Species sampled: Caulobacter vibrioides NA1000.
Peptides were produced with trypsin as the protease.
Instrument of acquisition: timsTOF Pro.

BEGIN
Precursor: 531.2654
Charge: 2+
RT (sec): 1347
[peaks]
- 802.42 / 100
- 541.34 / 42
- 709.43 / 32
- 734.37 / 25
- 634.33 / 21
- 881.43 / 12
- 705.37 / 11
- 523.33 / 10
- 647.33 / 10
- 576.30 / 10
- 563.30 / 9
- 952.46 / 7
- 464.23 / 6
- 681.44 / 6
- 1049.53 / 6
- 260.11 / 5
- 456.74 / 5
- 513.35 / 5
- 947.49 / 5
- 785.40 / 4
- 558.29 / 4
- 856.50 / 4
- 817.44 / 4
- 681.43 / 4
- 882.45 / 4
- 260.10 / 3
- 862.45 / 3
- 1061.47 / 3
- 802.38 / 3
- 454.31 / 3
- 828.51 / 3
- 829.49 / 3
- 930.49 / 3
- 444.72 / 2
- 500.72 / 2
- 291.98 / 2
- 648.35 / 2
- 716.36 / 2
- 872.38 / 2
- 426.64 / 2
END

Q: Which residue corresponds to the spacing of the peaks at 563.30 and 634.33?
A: Subtraction gives 71.03, which matches the residue mass of alanine (A) (71.04).

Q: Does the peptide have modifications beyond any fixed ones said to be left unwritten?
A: Nope.

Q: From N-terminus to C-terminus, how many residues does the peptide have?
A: The peptide has 10 residues.

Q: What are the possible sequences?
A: MQPAAVMTGR 0.99

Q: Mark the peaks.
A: 260.11: b2; 456.74: y9-18^2; 464.23: y4; 563.30: y5; 634.33: y6; 705.37: y7; 785.40: y8-17; 802.42: y8

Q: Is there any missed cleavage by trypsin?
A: It has none.